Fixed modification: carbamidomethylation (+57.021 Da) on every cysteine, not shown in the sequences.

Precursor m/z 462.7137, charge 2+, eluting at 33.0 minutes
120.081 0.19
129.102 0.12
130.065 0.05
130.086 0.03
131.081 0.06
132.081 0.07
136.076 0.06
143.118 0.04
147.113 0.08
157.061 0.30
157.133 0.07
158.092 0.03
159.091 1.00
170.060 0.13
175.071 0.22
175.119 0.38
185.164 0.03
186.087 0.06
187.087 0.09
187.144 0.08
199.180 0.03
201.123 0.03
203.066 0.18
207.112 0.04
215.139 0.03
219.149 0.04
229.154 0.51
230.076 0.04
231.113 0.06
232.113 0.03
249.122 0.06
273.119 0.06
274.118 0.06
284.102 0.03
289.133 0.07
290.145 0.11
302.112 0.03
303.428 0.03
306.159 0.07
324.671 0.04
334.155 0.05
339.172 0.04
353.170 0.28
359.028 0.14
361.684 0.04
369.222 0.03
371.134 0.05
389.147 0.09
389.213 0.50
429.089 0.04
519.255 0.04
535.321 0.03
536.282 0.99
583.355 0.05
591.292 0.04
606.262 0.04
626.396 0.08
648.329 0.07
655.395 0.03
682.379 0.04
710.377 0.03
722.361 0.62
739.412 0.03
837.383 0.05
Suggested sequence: SDWFVDR
Certainty: 0.99
Mods: none
Elemental formula: C42H57N11O13
Calculated monoisotopic mass: 923.4137 Da
Matched intensity: 62%
Residues the ladder does not order: none
Peak identities: [(120.081, "F immonium"), (158.092, "y(1)-17"), (159.091, "W immonium"), (175.071, "a(2)"), (175.119, "y(1)"), (203.066, "b(2)"), (273.119, "y(2)-17"), (274.118, "internal-DW-28"), (290.145, "y(2)"), (302.112, "internal-DW"), (306.159, "internal-WF-28"), (334.155, "internal-WF"), (353.170, "y(5)-17^2"), (361.684, "y(5)^2"), (371.134, "b(3)-18"), (389.147, "b(3)"), (389.213, "y(3)"), (519.255, "y(4)-17"), (536.282, "y(4)"), (722.361, "y(5)"), (837.383, "y(6)")]

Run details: The protease used was trypsin. MS2 fragmentation method: HCD.